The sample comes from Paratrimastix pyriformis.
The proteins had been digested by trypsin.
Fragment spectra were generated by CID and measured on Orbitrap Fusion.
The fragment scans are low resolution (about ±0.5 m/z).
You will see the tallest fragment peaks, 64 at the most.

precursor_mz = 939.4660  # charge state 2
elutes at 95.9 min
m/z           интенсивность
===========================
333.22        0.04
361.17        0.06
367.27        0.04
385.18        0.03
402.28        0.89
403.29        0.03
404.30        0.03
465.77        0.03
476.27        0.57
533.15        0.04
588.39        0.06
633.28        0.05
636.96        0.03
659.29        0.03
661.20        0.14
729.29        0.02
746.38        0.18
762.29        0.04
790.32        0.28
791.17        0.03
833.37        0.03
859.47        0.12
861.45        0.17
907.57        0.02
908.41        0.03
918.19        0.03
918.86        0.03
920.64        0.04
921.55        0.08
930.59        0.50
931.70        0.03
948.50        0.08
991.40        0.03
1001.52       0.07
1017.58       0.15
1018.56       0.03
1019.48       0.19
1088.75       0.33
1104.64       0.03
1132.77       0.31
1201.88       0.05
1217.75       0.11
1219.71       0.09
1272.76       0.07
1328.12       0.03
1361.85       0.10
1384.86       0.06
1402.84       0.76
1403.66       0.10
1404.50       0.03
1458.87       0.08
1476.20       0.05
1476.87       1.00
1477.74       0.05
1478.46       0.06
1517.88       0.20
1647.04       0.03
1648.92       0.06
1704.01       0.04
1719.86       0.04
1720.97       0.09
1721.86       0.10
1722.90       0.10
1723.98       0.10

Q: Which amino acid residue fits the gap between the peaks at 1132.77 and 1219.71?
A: Subtraction gives 86.94, which matches the residue mass of serine (S) (87.03).

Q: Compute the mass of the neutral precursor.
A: Take the m/z, subtract 1.00728, multiply what remains by 2, and you get 1876.917 Da.

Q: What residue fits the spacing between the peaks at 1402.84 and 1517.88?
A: Spacing 115.04 -> aspartate (D), residue mass 115.03.

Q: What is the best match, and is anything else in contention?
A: {"(tmt)-MDGQEASAISAADGLGR": 0.99}

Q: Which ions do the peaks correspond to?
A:
y4	402.28
y6	588.39
y7	659.29
y8	746.38
y9	859.47
y10++	465.77
y11	1017.58
y12	1088.75
y13	1217.75
y15	1402.84
y16	1517.88
b1	361.17
b2	476.27
b3	533.15
b4	661.20
b5	790.32
b6	861.45
b7	948.50
b8	1019.48
b9	1132.77
b10	1219.71
b12	1361.85
b13	1476.87
b15	1647.04
b16	1704.01
y4-NH3	385.18
y8-NH3	729.29
y15-H2O	1384.86
b8-H2O	1001.52
b11-H2O	1272.76
b13-H2O	1458.87
a1	333.22
a4	633.28
a5	762.29
a6	833.37
a7	920.64
a9	1104.64
y4 13C	403.29
b5 13C	791.17
y11 13C	1018.56
y15 13C	1403.66
b13 13C	1477.74

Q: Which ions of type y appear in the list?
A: y4, y6, y7, y8, y9, y10, y11, y12, y13, y15 and y16.

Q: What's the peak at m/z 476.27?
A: It is b2 at m/z 476.27: the first 2 residues (MD), charge 1+.

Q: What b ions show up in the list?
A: b1, b2, b3, b4, b5, b6, b7, b8, b9, b10, b12, b13, b15 and b16.

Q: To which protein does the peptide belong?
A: WASH complex subunit 1 (PAPYR_2012, A0ABQ8UQK8), residues 151 to 167.